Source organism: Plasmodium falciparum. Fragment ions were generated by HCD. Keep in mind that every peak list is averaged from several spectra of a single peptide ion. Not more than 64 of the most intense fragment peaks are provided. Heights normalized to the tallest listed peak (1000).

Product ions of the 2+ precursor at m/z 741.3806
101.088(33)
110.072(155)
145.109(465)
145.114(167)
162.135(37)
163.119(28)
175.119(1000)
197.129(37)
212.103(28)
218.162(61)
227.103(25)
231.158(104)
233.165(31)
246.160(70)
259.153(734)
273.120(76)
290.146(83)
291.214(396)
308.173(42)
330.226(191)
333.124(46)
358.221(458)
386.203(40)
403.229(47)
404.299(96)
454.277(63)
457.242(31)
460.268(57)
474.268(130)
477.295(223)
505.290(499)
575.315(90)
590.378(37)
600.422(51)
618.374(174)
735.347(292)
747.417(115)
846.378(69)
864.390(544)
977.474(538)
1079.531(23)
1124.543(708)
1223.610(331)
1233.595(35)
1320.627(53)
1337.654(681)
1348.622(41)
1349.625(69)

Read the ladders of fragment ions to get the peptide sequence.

The neutral mass is 1480.747 Da for the 2+ precursor at m/z 741.3806.

y ladder from the C-terminus, baseline water + proton = 19.018:
y1 175.119: +156.101 = R
y2 290.146: +115.027 = D
y3 403.229: +113.083 = L/I
y4 474.268: +71.039 = A
y5 575.315: +101.047 = T
y? 735.347: +160.032 = a gap consistent with C + G
y? 864.390: +129.043 = E
y? 977.474: +113.084 = L/I
y? 1124.543: +147.069 = F
y? 1223.610: +99.067 = V
Last y ion to MH+: 258.14 = N with the terminal +144.10

The b ions, taken from the N-terminus, build up from a proton (1.007):
b1 259.153: +258.146 = N with the terminal +144.10
b2 358.221: +99.068 = V
b3 505.290: +147.069 = F
b4 618.374: +113.084 = L/I
b5 747.417: +129.043 = E
b? 1079.531: +332.114 = unidentified residues
The last b ion falls 384.21 short of MH+ minus water, which corresponds to unidentified residues

Together the steps give (itraq4)-NVFLE[160.032 Da]TALDR, with each open stretch written as its mass. Each L may be isoleucine.

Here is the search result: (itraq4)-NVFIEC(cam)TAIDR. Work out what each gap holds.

160.032: C(cam), 160.031 by calculation
Peptide mass: 1480.747 Da (calculated).

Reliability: 99%
Ions assigned: 175.119 y1, 290.146 y2, 403.229 y3, 474.268 y4, 575.315 y5, 735.347 y6, 864.390 y7, 977.474 y8, 1124.543 y9, 1223.610 y10, 259.153 b1, 358.221 b2, 505.290 b3, 618.374 b4, 747.417 b5, 1079.531 b8, 273.120 y2-NH3, 386.203 y3-NH3, 457.242 y4-NH3, 846.378 y7-H2O, 231.158 a1, 330.226 a2, 477.295 a3, 590.378 a4, 333.124 internal C(cam)TA, 145.109 intact tag